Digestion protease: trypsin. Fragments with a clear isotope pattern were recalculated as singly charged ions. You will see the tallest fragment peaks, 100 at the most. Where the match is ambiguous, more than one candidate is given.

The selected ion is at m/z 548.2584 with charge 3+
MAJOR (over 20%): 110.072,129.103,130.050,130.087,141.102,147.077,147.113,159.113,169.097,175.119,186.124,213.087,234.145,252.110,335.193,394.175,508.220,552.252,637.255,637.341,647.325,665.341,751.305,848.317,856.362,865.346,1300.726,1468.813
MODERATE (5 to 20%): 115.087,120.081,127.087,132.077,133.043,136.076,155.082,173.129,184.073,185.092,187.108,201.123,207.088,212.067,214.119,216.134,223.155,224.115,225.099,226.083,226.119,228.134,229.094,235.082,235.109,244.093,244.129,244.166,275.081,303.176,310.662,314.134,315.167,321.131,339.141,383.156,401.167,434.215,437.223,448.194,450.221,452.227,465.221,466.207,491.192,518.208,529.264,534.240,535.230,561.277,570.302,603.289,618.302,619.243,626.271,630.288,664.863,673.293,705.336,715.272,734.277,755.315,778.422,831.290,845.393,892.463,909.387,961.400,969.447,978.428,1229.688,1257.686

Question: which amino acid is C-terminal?
Lysine, symbol K.

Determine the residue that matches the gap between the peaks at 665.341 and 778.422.
Taking the difference yields 113.081, in agreement with leucine or isoleucine (L/I), residue mass 113.084.

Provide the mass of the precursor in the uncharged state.
Evaluating 3 × (m/z − 1.00728) gives 1641.753 Da.

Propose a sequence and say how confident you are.
NVNHSLLNNENC[Carbamidomethyl]SK, probability 99%

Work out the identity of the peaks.
110.072: imm. H, 129.103: y1-H2O, 130.087: y1-NH3, 133.043: imm. C(cam), 147.113: y1, 173.129: int SL-CO, 186.124: a2, 201.123: int SL, 207.088: int HS-H2O, 214.119: b2, 216.134: y2-H2O, 224.115: int NH-CO, 225.099: int HS, 226.083: int NE-H2O, 228.134: int LN, 229.094: int NN, 234.145: y2, 244.093: int NE, 252.110: int NH, 275.081: int NC[Carbamidomethyl], 321.131: int NHS-H2O, 339.141: int NHS, 394.175: y3, 437.223: a4, 448.194: b4-NH3, 452.227: int NHSL, 465.221: b4, 491.192: y4-NH3, 508.220: y4, 534.240: b5-H2O, 535.230: b5-NH3, 552.252: b5, 637.255: y5, 637.341: a6, 647.325: b6-H2O, 665.341: b6, 734.277: y6-NH3, 751.305: y6, 778.422: b7, 848.317: y7-NH3, 865.346: y7, 892.463: b8, 961.400: y8-NH3, 978.428: y8